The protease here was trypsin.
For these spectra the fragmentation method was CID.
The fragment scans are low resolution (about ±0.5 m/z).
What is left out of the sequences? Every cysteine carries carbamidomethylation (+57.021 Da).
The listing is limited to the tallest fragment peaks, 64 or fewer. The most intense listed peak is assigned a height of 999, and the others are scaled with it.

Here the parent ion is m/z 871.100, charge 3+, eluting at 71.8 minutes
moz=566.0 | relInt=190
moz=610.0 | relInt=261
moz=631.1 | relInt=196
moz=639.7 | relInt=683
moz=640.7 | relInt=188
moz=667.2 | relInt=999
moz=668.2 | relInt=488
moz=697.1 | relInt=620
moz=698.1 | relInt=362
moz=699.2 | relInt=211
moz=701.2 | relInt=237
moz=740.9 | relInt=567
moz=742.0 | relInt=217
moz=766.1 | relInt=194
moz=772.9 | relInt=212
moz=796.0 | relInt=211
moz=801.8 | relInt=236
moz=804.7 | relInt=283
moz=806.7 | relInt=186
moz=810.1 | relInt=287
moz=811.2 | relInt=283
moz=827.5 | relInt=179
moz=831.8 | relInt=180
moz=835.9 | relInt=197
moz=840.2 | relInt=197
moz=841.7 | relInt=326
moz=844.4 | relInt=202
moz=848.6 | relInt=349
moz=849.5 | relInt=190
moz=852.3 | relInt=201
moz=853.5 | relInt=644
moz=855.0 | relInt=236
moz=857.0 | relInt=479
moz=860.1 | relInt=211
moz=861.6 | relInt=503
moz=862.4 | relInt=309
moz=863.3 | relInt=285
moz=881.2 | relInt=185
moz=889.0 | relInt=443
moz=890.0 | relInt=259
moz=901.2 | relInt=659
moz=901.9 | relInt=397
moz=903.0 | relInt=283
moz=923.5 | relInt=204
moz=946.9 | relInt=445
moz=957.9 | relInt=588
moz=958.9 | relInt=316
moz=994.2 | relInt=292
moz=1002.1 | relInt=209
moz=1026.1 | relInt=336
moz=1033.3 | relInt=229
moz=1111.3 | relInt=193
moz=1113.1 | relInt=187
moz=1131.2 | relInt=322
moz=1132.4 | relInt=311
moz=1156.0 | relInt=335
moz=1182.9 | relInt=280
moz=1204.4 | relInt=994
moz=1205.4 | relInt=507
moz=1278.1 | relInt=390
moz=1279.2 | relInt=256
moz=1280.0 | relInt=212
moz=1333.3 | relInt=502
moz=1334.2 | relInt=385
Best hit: M(+15.99)TGADGGLAVNQFPLNQAISSYGVGK (confidence 90%)
Chemical formula: C113H179N31O38S | Intensity explained: 48% | Cleavages seen: 11 of 25 | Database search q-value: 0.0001 | Order taken from the database: M1-L8, A9-V10, P14-N16, S21-V24, G25-K26
Assigned peaks: 610.0 y6 | 639.7 b13^2 | 667.2 y13^2 | 697.1 y7 | 698.1 y7+i | 740.9 y14^2 | 801.8 b16^2 | 804.7 y15^2 | 810.1 y8 | 861.6 y16^2 | 881.2 y9 | 889.0 b10 | 890.0 b10+i | 901.2 b18^2 | 946.9 y18^2 | 957.9 b19^2 | 1131.2 b12 | 1204.4 b24^2 | 1278.1 b13 | 1279.2 b13+i | 1333.3 y13 | 1334.2 y13+i